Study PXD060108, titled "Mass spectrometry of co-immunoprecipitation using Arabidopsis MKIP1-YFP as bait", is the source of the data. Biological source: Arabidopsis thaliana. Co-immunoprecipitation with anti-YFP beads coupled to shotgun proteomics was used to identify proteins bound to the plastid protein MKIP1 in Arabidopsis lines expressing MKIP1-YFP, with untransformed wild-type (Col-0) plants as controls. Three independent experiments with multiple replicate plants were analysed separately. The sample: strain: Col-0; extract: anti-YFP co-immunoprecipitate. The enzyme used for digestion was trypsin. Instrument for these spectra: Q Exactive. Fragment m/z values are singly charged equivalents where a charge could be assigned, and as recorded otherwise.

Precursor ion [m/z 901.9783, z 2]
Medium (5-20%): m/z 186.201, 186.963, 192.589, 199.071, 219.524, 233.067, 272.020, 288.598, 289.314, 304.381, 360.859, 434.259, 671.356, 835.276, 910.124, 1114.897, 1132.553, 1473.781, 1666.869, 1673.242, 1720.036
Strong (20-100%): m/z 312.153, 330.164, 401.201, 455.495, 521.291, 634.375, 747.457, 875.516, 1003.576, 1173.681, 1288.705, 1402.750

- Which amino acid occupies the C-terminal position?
  Lysine, written K.

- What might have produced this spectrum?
  DTLANDGLQQLISSLSK, probability 99%

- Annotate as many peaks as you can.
  434.259 = y4, 521.291 = y5, 634.375 = y6, 747.457 = y7, 875.516 = y8, 1003.576 = y9, 1173.681 = y11, 1288.705 = y12, 1402.750 = y13, 1473.781 = y14, 330.164 = b3, 401.201 = b4, 199.071 = b2-H2O, 312.153 = b3-H2O

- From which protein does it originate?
  Mitochondrial proton/calcium exchanger protein (LETM1, F4J9G6), residues 708 to 724 (shared; other genes: 3).

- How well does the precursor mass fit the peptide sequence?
  By calculation the m/z is 901.9784, which means an error of -0.1 ppm.